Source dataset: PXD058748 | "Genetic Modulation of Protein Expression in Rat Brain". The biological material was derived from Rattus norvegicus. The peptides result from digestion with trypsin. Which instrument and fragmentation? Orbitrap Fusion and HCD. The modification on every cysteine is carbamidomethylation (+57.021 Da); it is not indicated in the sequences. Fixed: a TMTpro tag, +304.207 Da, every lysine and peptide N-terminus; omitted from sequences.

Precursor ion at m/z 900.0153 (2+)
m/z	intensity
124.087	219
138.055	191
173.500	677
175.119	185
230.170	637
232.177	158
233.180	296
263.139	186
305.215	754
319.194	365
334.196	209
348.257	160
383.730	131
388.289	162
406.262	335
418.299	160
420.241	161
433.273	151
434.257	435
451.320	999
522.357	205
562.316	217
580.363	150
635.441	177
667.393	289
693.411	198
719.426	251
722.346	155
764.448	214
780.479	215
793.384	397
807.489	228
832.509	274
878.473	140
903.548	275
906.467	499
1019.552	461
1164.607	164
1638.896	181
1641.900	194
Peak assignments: 451.32 -> y1 +K | 580.36 -> y2 +E | 667.39 -> y3 +S | 780.48 -> y4 +L | 434.26 -> b1 +E | 562.32 -> b2 +Q | 722.35 -> b3 +C | 793.38 -> b4 +A | 906.47 -> b5 +L | 1019.55 -> b6 +L | 406.26 -> a1 | 878.47 -> a5 | 305.22 -> whole tag
Best hit: EQCALLLSEK
Est. probability: 99%
Formula: C66[13C]14H137N15[15N]4O24S; Calculated monoisotopic mass: 1798.0156 Da; Backbone bonds with an ion: 9 of 9; Measured neutral mass: 1798.016 Da